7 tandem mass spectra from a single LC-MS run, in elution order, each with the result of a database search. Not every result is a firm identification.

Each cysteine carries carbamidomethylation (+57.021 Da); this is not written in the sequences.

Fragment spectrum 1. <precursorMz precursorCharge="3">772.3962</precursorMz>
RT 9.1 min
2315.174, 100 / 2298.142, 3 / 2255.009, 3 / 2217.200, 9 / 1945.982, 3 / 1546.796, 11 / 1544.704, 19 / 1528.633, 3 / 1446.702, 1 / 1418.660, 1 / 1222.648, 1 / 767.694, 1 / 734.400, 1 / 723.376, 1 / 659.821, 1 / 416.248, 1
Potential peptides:
1. SGPKPFSAPKPQTSPS[Phospho]PKPATK: very weak
2. SGPKPFSAPKPQTS[Phospho]PSPKPATK: very weak
The fragments leave the site open.
Peak identities for the first candidate: 416.248 (y4), 659.821 (y12^2), 1945.982 (y18), 1222.648 (b12), 2315.174 (p)

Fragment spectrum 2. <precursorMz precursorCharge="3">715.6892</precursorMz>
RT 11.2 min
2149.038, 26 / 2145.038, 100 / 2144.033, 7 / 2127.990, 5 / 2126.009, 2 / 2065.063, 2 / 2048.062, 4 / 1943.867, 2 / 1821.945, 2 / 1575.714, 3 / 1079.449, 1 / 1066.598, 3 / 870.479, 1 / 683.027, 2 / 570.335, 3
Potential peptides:
1. RS[Phospho]PTENVNTPVGKDPGLAGR: weak
Peak identities: 570.335 (y6), 870.479 (y9), 1066.598 (y11), 1821.945 (y18), 1079.449 (b9), 1575.714 (b14), 683.027 (p-98^3), 2145.038 (p)

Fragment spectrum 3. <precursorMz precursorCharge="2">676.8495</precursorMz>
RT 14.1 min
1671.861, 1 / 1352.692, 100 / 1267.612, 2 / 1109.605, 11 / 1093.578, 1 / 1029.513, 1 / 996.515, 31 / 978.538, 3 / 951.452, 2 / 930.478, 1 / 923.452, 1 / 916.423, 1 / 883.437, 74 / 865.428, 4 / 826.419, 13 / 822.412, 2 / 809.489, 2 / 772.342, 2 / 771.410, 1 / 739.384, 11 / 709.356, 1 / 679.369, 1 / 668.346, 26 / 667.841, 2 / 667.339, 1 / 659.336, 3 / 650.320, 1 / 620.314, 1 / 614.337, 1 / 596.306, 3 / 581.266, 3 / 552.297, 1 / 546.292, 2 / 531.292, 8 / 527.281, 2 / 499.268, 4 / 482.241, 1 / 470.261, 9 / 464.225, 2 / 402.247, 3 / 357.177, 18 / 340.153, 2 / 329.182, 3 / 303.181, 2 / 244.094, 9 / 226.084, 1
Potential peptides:
1. [Formyl]-SQLLGSAHEVQR: moderate
2. S[Formyl]QLLGSAHEVQR: very weak
The fragments leave the site open.
Peak identities for the first candidate: 303.181 (y2), 402.247 (y3), 531.292 (y4), 668.346 (y5), 739.384 (y6), 826.419 (y7), 883.437 (y8), 996.515 (y9), 1109.605 (y10), 244.094 (b2), 357.177 (b3), 470.261 (b4), 527.281 (b5), 822.412 (b8), 951.452 (b9), 865.428 (y8-18), 226.084 (b2-18), 340.153 (b3-17), 596.306 (b6-18), 667.339 (b7-18), 329.182 (a3), 923.452 (a9), 667.841 (p-18^2), 1352.692 (p)

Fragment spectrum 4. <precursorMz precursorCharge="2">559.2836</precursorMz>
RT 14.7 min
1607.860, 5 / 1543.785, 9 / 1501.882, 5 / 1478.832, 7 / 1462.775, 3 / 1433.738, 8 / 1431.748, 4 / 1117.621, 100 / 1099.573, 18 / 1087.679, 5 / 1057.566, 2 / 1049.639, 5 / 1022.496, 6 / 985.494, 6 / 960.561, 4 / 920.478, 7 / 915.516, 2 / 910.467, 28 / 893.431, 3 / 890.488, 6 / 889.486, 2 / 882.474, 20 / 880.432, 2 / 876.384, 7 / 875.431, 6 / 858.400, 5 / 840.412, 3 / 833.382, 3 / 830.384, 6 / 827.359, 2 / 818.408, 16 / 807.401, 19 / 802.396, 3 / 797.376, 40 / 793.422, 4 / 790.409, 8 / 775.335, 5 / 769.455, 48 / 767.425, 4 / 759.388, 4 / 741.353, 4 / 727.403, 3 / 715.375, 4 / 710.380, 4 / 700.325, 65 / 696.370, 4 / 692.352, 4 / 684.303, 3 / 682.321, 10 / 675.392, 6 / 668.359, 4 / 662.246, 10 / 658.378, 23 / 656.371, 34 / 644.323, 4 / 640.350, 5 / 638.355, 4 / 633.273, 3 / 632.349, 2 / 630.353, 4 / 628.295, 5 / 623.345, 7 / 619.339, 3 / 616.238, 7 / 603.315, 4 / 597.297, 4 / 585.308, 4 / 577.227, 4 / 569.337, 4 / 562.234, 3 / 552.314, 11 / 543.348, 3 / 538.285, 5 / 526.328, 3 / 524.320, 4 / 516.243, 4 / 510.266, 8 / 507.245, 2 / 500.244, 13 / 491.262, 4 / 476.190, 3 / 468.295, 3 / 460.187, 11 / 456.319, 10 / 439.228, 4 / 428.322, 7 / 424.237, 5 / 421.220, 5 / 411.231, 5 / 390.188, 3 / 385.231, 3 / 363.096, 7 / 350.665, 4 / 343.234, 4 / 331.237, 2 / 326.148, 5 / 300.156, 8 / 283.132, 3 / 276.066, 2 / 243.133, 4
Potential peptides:
1. KITISDCGQ[Ammonia-loss]L: weak
Peak identities: 243.133 (y2), 300.156 (y3), 460.187 (y4), 662.246 (y6), 775.335 (y7), 876.384 (y8), 343.234 (b3), 456.319 (b4), 543.348 (b5), 658.378 (b6), 818.408 (b7), 875.431 (b8), 283.132 (y3-17), 526.328 (b5-17), 858.400 (b8-17), 428.322 (a4), 790.409 (a7)

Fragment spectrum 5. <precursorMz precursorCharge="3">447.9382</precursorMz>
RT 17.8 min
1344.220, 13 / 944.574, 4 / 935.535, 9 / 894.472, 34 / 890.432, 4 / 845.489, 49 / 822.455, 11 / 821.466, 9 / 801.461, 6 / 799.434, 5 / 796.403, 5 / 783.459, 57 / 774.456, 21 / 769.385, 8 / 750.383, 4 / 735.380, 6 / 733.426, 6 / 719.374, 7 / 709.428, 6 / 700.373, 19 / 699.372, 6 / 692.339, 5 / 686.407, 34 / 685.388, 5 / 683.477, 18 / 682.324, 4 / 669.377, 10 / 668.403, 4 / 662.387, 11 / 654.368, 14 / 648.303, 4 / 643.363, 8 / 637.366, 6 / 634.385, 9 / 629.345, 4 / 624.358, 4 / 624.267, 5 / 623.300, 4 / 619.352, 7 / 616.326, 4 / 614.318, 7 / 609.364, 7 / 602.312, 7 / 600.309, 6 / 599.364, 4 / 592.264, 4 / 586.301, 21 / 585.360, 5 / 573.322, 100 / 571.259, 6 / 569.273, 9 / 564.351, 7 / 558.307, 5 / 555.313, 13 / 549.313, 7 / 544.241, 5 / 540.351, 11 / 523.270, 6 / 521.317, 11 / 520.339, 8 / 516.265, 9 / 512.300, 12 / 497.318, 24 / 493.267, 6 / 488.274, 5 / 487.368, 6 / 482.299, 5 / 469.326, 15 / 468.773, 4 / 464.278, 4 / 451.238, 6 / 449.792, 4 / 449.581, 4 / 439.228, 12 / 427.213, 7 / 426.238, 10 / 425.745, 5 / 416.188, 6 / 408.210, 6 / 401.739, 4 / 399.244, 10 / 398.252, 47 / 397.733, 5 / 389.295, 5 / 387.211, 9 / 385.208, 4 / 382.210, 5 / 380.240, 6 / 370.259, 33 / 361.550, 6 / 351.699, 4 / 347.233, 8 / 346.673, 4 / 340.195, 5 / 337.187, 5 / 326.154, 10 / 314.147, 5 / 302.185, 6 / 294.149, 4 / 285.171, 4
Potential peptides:
1. RQIVAGT[Dehydrated]NLFIK: strong
Mass error: -0.1 ppm
Intensity explained: 23%
Peak identities: 520.339 (y4), 634.385 (y5), 774.456 (y7), 845.489 (y8), 944.574 (y9), 285.171 (b2), 398.252 (b3), 497.318 (b4), 822.455 (b8), 935.535 (b9), 380.240 (b3-18), 370.259 (a3), 469.326 (a4)

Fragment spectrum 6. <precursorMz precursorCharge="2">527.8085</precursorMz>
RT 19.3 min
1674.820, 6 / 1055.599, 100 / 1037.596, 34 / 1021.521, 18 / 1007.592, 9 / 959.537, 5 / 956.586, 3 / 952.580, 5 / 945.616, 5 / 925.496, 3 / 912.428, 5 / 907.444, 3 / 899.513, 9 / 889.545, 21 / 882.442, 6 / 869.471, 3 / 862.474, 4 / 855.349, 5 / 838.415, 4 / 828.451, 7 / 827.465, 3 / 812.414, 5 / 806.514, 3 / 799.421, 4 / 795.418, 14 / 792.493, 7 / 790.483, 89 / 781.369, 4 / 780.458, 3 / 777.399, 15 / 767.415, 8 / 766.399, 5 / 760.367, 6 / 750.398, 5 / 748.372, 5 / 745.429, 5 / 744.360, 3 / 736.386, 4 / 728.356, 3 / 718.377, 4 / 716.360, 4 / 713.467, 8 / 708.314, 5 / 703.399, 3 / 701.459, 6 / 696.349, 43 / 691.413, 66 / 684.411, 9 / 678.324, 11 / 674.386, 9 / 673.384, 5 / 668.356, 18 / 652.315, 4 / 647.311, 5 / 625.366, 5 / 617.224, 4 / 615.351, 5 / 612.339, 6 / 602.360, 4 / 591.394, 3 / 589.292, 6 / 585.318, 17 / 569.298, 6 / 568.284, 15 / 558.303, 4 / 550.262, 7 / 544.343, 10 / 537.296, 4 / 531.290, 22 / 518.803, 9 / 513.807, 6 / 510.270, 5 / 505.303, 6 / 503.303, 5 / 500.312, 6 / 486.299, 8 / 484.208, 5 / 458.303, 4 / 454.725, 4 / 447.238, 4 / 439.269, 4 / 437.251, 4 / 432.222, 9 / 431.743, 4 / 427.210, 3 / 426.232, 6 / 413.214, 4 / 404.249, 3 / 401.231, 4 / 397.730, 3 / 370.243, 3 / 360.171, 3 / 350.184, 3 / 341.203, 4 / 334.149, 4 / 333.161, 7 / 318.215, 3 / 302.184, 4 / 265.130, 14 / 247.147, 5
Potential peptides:
1. [Formyl]-HVVFGQVIK: strong
Mass error: +5.1 ppm
Intensity explained: 38%
Peak identities: 544.343 (y5), 691.413 (y6), 790.483 (y7), 889.545 (y8), 265.130 (b2), 568.284 (b5), 696.349 (b6), 795.418 (b7), 674.386 (y6-17), 678.324 (b6-18), 777.399 (b7-18), 668.356 (a6), 767.415 (a7), 518.803 (p-18^2), 432.222 (int(VFGQ))

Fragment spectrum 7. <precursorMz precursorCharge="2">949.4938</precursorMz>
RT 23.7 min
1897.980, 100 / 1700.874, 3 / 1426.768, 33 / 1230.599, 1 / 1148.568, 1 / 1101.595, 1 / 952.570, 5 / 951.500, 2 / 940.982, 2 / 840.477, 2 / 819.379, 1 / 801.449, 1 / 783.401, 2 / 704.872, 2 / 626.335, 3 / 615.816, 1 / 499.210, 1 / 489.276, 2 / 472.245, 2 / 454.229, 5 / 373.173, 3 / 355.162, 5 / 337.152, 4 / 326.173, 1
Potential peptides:
1. [Formyl]-VASSVPVENFTIHGGLSR: very weak
Peak identities: 489.276 (y5), 626.335 (y6), 840.477 (y8), 1101.595 (y10), 1230.599 (y11), 615.816 (y11^2), 1426.768 (y13), 373.173 (b4), 472.245 (b5), 704.872 (y13-18^2), 355.162 (b4-18), 454.229 (b5-18), 940.982 (p-17^2), 1897.980 (p), 326.173 (int(PVE))

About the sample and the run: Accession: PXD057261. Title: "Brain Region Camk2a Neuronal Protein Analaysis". Species of origin: Mus musculus. Recorded for this sample: extract: BONCAT-labelled protein enrichment (DBCO beads). Peptides were produced with trypsin as the protease. MS instrument: timsTOF Pro.